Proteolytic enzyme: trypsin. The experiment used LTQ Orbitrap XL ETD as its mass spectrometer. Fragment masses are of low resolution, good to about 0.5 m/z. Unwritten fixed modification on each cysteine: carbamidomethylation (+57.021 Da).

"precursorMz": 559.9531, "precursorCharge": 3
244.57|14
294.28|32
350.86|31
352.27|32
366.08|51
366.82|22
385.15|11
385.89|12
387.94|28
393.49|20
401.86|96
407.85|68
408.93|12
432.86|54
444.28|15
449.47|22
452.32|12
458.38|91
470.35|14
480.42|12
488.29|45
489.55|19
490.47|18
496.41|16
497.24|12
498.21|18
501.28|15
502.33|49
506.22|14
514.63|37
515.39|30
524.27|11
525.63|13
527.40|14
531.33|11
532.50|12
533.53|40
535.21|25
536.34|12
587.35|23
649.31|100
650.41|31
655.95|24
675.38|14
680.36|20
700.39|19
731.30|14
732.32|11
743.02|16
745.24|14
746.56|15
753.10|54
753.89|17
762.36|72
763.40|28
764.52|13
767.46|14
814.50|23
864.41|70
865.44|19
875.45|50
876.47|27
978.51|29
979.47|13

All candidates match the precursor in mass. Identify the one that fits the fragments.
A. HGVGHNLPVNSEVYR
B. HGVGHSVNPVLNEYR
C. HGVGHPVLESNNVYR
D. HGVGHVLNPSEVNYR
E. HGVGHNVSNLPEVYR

D
How many b and y ions match? 5 for A, 5 for B, 5 for C, 15 for D and 5 for E.

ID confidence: 0.99
Fragment matches:
m/z 452.32: y3
m/z 680.36: y5
m/z 767.46: y6
m/z 864.41: y7
m/z 432.86: y7^2
m/z 978.51: y8
m/z 514.63: y14^3
m/z 488.29: b5
m/z 587.35: b6
m/z 700.39: b7
m/z 350.86: b7^2
m/z 814.50: b8
m/z 407.85: b8^2
m/z 502.33: b14^3
m/z 470.35: b5-18
m/z 294.28: b3 or b6^2
m/z 865.44: y7 M+1
m/z 979.47: y8 M+1